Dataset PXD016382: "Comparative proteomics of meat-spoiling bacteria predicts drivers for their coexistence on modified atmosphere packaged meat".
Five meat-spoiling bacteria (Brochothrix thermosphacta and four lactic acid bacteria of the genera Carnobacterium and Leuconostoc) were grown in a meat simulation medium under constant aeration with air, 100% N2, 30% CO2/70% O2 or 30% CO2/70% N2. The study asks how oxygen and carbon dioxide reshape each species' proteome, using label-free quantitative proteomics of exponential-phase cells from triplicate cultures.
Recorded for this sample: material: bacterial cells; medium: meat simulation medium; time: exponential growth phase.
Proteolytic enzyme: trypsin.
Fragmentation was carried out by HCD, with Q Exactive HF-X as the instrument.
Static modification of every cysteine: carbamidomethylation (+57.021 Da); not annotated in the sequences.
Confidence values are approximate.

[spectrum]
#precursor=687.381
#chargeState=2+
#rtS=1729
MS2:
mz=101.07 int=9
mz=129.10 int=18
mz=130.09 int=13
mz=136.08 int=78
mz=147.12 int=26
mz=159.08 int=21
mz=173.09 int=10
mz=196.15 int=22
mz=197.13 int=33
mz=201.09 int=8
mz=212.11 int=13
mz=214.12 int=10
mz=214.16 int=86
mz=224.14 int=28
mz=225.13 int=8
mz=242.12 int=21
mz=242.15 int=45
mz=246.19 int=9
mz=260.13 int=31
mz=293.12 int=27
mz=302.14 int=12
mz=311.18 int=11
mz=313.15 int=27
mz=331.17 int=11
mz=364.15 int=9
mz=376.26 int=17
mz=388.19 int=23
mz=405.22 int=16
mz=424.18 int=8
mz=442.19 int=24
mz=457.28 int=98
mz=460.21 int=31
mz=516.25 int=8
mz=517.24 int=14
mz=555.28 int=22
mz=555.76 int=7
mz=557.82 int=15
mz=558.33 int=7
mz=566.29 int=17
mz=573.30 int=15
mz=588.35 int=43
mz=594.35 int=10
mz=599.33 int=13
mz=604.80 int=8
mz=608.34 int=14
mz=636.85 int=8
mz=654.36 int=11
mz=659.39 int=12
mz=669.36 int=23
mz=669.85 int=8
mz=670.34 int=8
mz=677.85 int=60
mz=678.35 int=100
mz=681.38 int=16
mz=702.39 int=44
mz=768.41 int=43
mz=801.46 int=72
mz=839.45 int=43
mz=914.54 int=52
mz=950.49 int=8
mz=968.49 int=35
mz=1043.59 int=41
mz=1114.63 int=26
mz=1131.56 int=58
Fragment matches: y1 = 147.12 | y3 = 376.26 | y5 = 588.35 | y6 = 702.39 | y7 = 801.46 | y8 = 914.54 | y9 = 1043.59 | y10 = 1114.63 | y10²⁺ = 557.82 | y11²⁺ = 608.34 | y12²⁺ = 636.85 | b2 = 159.08 | b3 = 260.13 | b4 = 331.17 | b5 = 460.21 | b6 = 573.30 | y1-H2O = 129.10 | y1-NH3 = 130.09 | y11-H2O²⁺ = 599.33 | b3-H2O = 242.12 | b4-H2O = 313.15 | b7-H2O = 654.36 | int. TAE = 302.14 | int. VNP = 311.18
Sequences that fit: {"TGTAEIVNPDTKK": "fairly confident"}
Modifications: none | Chemical formula: C58H100N16O22 | Calculated monoisotopic mass: 1372.7198 Da | Bonds covered: 10 of 12 | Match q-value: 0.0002 | Neutral mass: 1372.747 Da | Order not shown by the fragments: P9-D10, T11-K12
Likely interfering peptide: QLYEASSHPNVK (2+), giving b2 = 242.15 | y2 = 246.19 | b3 = 405.22 | y4 = 457.28 | y5 = 594.35 | y6 = 681.38 | y7 = 768.41 | y8 = 839.45 | y9 = 968.49 | y10 = 1131.56